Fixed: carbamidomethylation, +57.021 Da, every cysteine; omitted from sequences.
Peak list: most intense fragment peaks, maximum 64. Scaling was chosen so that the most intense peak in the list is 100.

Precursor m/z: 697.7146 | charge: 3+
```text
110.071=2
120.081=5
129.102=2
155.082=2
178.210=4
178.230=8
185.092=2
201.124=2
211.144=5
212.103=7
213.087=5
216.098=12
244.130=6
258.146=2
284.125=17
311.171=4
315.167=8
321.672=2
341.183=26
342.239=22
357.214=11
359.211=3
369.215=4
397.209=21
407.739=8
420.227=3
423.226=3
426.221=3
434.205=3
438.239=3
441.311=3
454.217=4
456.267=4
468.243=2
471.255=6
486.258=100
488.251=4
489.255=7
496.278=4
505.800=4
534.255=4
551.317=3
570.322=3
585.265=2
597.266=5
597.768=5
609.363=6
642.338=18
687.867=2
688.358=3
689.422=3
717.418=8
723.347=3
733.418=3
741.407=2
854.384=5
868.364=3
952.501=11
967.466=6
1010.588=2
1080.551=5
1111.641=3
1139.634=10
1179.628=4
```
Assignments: immonium H at 110.071 | b_4-H2O++ at 244.130 | y_5++ at 321.672 | b_6++ at 359.211 | b_7++ at 407.739 | b_8++ at 456.267 | y_8-NH3++ at 468.243 | b_9++ at 505.800 | b_10++ at 570.322 | y_5 at 642.338 | y_12++ at 687.867 | a_6 at 689.422 | b_6 at 717.418 | y_6 at 741.407 | y_8 at 952.501 | b_9 at 1010.588 | a_10 at 1111.641 | b_10 at 1139.634
Interpretation: HNRPVLPPVEPNVPPSRW
Certainty: fairly high
Theoretical neutral mass: 2090.1174 Da | Bonds covered: 7 of 17

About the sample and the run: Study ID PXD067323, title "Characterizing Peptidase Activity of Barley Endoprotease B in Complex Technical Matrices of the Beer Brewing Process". The study covers Hordeum vulgare subsp. vulgare and Komagataella phaffii. Keep in mind that nobody digested this sample with a protease before measuring it. For these measurements the instrument was Orbitrap Fusion Lumos and fragmentation was done by HCD.